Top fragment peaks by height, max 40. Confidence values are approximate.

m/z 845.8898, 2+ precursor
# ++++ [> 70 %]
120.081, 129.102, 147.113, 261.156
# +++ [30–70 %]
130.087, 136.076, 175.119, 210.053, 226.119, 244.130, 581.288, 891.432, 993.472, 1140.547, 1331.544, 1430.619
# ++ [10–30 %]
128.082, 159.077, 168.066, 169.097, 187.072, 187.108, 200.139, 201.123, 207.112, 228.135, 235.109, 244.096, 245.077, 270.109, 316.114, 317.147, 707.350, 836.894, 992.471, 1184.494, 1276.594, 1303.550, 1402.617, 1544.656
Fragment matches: Imm-F = 120.081, y1-H2O = 129.102, y1-NH3 = 130.087, Imm-Y = 136.076, y1 = 147.113, a2 = 159.077, b2 = 187.072, y2-NH3 = 244.130, y2 = 261.156, b3 = 316.114, y9++ = 581.288, b10 = 1184.494, y10 = 1276.594, b11 = 1331.544, b12 = 1430.619, b13 = 1544.656
Assignment: EGEVN[+0.9840]GRDYYFVNK (high)
Modifications: deamidation on N5
Molecular formula: C75H107N19O26
Explained intensity: 54%
Bonds covered: 8 of 13
Residues whose order the peaks leave open: E1-G2, G6-Y10

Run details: Species listed for the study: Caenorhabditis elegans and Homo sapiens. Proteolysis: trypsin. MS instrument: Q Exactive HF | fragmentation: HCD.